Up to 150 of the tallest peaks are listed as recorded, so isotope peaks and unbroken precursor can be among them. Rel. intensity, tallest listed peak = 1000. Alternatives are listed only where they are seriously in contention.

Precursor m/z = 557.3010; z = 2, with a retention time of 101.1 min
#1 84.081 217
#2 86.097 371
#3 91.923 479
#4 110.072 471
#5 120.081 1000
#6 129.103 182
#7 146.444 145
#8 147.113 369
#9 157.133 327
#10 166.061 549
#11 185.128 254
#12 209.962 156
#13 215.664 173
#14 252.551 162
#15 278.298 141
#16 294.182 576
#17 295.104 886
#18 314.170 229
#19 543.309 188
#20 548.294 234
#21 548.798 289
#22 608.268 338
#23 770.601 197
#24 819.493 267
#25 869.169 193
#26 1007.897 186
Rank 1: (fo)-HELAEIVFK [85%]
Molecular formula: C52H80N12O15
Calculated mass: 1112.5866 Da
Error: +0.8 ppm
Explained intensity: 76%
Bonds covered: 5 of 8
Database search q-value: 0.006
Protein match: Small ribosomal subunit protein uS17m (MRPS17, Q9Y2R5)
Location: 79-87
Ion assignments: 84.081 is imm(K-NH3), 86.097 is imm(L/I), 110.072 is imm(H), 120.081 is imm(F), 129.103 is y1-H2O, 147.113 is y1, 157.133 is internal LA-CO, 166.061 is b1, 185.128 is internal LA, 294.182 is y2, 295.104 is b2, 314.170 is internal ELA, 548.294 is p-H2O++, 548.798 is p-H2O++ isotope, 608.268 is b5, 819.493 is y7

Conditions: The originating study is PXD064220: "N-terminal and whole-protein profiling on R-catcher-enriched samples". The sample was taken from Homo sapiens. Sample details: material: cell line lysate, R-catcher-enriched proteins; treatment: R-catcher pull-down (N-terminal arginylation binder); extract: whole-protein tryptic digest, high-pH RPLC fractionated; fraction: high-pH fraction 04. The sample was digested using trypsin. Acquisition: HCD on Q Exactive.